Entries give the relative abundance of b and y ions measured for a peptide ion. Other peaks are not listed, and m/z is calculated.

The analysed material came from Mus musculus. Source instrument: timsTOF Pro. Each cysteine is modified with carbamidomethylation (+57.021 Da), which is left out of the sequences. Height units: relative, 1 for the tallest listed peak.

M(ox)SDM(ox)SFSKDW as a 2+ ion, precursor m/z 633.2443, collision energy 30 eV
```
pk 320.124 0.59 = y2
pk 350.102 0.65 = b3
pk 448.219 0.84 = y3
pk 497.137 0.45 = b4
pk 535.251 1.00 = y4
pk 584.169 0.25 = b5
pk 682.320 0.54 = y5
pk 731.237 0.47 = b6
pk 769.352 0.81 = y6
pk 818.270 0.54 = b7
pk 916.387 0.59 = y7
pk 946.365 0.87 = b8
pk 1031.414 0.55 = y8
pk 1061.391 0.40 = b9
```

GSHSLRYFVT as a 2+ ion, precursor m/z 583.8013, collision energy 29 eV
```
pk 369.152 0.71 = b4
pk 482.236 0.70 = b5
pk 638.337 0.86 = b6
pk 685.367 0.76 = y5
pk 798.451 0.55 = y6
pk 801.400 0.72 = b7
pk 885.483 1.00 = y7
pk 948.469 0.61 = b8
pk 1022.542 0.44 = y8
pk 1047.537 0.59 = b9
```

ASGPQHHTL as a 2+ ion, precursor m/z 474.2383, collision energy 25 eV
```
pk 441.209 0.55 = b5
pk 507.267 0.32 = y4
pk 578.268 0.53 = b6
pk 635.326 0.48 = y5
pk 715.327 0.18 = b7
pk 732.379 0.31 = y6
pk 789.400 1.00 = y7
pk 876.432 0.09 = y8
```

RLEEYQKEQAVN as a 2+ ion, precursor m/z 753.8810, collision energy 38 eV
```
pk 399.235 0.36 = b3
pk 431.225 0.50 = y4
pk 528.278 0.43 = b4
pk 688.362 1.00 = y6
pk 691.341 0.17 = b5
pk 819.400 0.43 = b6
pk 947.495 0.52 = b7
pk 979.484 0.39 = y8
pk 1076.537 0.38 = b8
```

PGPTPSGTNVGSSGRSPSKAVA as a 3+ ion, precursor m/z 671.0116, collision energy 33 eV
```
pk 353.182 0.69 = b4
pk 388.255 0.44 = y4
pk 450.235 0.57 = b5
pk 537.267 0.59 = b6
pk 594.288 0.70 = b7
pk 676.831 0.77 = b15 2+
pk 695.336 0.60 = b8
pk 720.347 0.57 = b16 2+
pk 737.884 0.74 = y16 2+
pk 781.400 0.22 = y17 2+
pk 809.379 0.78 = b9
pk 812.390 0.52 = b18 2+
pk 829.926 1.00 = y18 2+
pk 876.437 0.63 = b19 2+
pk 880.450 0.75 = y19 2+
pk 911.956 0.63 = b20 2+
pk 957.487 0.70 = y21 2+
pk 965.469 0.40 = b11
pk 1103.580 0.09 = y12
```

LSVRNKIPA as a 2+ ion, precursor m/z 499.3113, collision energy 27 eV
```
pk 456.293 0.36 = b4
pk 698.431 0.19 = y6
pk 811.515 1.00 = b7
pk 884.531 0.21 = y8
```

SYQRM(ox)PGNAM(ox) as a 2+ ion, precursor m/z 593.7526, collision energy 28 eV
```
pk 505.208 0.87 = y5
pk 535.262 0.15 = b4
pk 652.243 0.40 = y6
pk 682.298 0.67 = b5
pk 779.350 0.71 = b6
pk 808.344 0.87 = y7
pk 936.403 0.59 = y8
pk 950.415 0.69 = b8
pk 1021.452 1.00 = b9
```

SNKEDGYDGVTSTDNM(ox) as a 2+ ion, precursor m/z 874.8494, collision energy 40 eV
```
pk 330.177 0.19 = b3
pk 395.123 0.35 = y3
pk 459.220 0.25 = b4
pk 496.171 0.50 = y4
pk 574.247 0.35 = b5
pk 583.203 0.31 = y5
pk 631.268 0.29 = b6
pk 684.250 1.00 = y6
pk 783.319 0.11 = y7
pk 794.332 0.29 = b7
pk 840.340 0.40 = y8
pk 909.358 0.41 = b8
pk 955.367 0.19 = y9
pk 966.380 0.24 = b9
pk 1065.448 0.44 = b10
```

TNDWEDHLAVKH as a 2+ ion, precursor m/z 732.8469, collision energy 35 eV
```
pk 331.125 1.00 = b3
pk 383.240 0.48 = y3
pk 454.277 0.40 = y4
pk 567.361 0.35 = y5
pk 646.247 0.33 = b5
pk 704.420 0.31 = y6
pk 761.274 0.31 = b6
pk 819.447 0.65 = y7
pk 898.333 0.25 = b7
pk 948.490 0.31 = y8
pk 1011.417 0.34 = b8
pk 1082.454 0.29 = b9
```

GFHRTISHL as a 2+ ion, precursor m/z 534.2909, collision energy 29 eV
```
pk 356.193 0.36 = y3
pk 498.257 0.41 = b4
pk 570.325 0.31 = y5
pk 599.305 0.25 = b5
pk 712.389 0.49 = b6
pk 726.426 0.55 = y6
pk 799.421 1.00 = b7
pk 863.485 0.08 = y7
pk 936.480 0.07 = b8
```

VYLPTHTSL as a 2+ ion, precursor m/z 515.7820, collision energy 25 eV
```
pk 376.223 0.48 = b3
pk 457.241 0.25 = y4
pk 558.288 0.31 = y5
pk 655.341 1.00 = y6
pk 768.425 0.34 = y7
pk 931.488 0.59 = y8
```

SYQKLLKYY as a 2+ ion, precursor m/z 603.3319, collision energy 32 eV
```
pk 345.145 1.00 = y2
pk 379.161 0.98 = b3
pk 473.239 0.72 = y3
pk 507.256 0.96 = b4
pk 586.324 0.51 = y4
pk 620.340 0.22 = b5
pk 699.408 0.67 = y5
pk 733.424 0.58 = b6
pk 827.503 0.81 = y6
pk 861.519 0.69 = b7
pk 955.561 0.67 = y7
```

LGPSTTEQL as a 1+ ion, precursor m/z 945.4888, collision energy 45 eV
```
pk 456.245 0.77 = b5
pk 490.251 0.36 = y4
pk 557.293 0.39 = b6
pk 591.298 0.55 = y5
pk 678.330 0.63 = y6
pk 686.336 0.28 = b7
pk 775.383 1.00 = y7
pk 814.394 0.98 = b8
pk 832.405 0.48 = y8
```

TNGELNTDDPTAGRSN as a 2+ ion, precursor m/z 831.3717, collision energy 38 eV
```
pk 402.162 0.84 = b4
pk 433.215 0.35 = y4
pk 504.252 0.95 = y5
pk 515.246 0.65 = b5
pk 629.289 1.00 = b6
pk 702.353 0.70 = y7
pk 817.380 0.48 = y8
pk 932.407 0.31 = y9
pk 960.391 0.24 = b9
pk 1057.443 0.13 = b10
```